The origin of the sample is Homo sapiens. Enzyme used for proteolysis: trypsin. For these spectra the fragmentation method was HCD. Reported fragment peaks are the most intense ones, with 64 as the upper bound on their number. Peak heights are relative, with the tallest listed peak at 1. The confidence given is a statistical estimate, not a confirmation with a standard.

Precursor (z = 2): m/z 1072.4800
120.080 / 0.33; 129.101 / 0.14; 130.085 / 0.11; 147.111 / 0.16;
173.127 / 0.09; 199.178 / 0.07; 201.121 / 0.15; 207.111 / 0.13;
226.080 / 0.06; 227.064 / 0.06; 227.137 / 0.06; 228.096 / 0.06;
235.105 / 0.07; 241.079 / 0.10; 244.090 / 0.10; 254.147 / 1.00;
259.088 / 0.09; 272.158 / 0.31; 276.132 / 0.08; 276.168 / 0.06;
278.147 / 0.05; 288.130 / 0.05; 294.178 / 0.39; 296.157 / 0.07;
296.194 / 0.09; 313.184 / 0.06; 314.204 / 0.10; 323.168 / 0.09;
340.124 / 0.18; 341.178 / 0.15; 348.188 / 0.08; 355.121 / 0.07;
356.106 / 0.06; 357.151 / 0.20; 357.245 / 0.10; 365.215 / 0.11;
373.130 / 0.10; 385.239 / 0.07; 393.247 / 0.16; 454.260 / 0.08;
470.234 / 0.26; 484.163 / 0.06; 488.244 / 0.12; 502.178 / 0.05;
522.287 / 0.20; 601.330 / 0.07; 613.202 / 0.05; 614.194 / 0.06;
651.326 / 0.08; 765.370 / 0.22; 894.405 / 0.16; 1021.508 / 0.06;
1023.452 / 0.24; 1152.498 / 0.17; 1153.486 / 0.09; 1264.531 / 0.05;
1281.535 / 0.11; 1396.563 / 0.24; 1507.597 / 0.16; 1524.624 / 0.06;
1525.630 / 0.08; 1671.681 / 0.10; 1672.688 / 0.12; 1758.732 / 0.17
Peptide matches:
* ASLLSFQDEEEENEEVFK as its M+1 isotope [high]
Modifications: none | Elemental formula: C93H139N21O37 | Monoisotopic mass: 2141.9641 Da | Cleavages seen: 15 of 17 | Protein: PAX3- and PAX7-binding protein 1 (PAXBP1, Q9Y5B6) | Location: 104-121 | Order not fixed by the main ion series: A1-L3
Fragment ions: 254.15 is b3-H2O, 294.18 is y2, 120.08 is imm(F), 272.16 is b3, 1396.56 is y11, 1023.45 is y8, 765.37 is y6, 522.29 is y4, 1758.73 is y14, 1152.50 is y9, 147.11 is y1, 1507.60 is y12-NH3, 894.41 is y7, 393.25 is y3, 201.12 is int. SL, 129.10 is y1-H2O, 207.11 is int. SF-CO, 1672.69 is y13 isotope, 1281.54 is y10, 130.09 is y1-NH3, 357.25 is a4, 373.13 is int. QDE, 1671.68 is y13, 314.20 is int. SLL, 241.08 is int. EE-H2O, 244.09 is int. QD, 296.19 is int. SLL-H2O, 259.09 is int. EE, 173.13 is int. SL-CO, 276.13 is int. FQ, 454.26 is b5-H2O, 348.19 is int. LSF, 1525.63 is y12 isotope, 651.33 is y5, 235.11 is int. SF, 355.12 is int. QDE-H2O, 385.24 is b4, 601.33 is b6-H2O, 1524.62 is y12, 276.17 is y2-H2O